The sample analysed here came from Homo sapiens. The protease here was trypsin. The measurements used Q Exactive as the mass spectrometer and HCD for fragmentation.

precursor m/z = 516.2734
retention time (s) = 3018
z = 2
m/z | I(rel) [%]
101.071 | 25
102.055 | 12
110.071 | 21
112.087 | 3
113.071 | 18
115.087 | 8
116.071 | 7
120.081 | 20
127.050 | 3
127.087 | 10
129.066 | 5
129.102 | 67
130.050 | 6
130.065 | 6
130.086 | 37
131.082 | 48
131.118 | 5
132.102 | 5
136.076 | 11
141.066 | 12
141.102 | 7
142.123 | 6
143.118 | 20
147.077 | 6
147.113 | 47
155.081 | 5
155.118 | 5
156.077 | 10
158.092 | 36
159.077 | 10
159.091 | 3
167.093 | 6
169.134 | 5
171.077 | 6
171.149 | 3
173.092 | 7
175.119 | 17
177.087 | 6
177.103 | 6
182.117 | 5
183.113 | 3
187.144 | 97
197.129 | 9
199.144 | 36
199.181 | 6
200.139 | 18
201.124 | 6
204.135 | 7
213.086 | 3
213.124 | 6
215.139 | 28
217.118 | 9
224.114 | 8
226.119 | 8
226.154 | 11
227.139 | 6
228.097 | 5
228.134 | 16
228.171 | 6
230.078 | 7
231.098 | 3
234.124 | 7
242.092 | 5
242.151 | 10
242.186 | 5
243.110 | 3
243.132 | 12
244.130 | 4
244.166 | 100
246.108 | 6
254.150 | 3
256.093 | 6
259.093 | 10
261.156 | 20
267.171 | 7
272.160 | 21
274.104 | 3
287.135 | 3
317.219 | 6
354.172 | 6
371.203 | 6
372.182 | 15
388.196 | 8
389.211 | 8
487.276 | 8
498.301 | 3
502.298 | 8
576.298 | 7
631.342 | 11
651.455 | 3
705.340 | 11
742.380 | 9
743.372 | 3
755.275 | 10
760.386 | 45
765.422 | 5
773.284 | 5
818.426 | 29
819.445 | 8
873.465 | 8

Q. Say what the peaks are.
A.
mz,ion
101.071,Q immonium
102.055,E immonium
129.102,y(1)-H2O
130.086,y(1)-NH3
131.082,a(1)
147.113,y(1)
159.077,b(1)
244.130,y(2)-NH3
244.166,a(2)
254.150,b(2)-H2O
261.156,y(2)
272.160,b(2)
371.203,y(3)-H2O
389.211,y(3)
502.298,y(4)
631.342,y(5)
742.380,y(6)-H2O
760.386,y(6)
873.465,y(7)

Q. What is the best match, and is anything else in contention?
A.
- (+57.02)-TIEELQNK: 85%
- anything else: 15%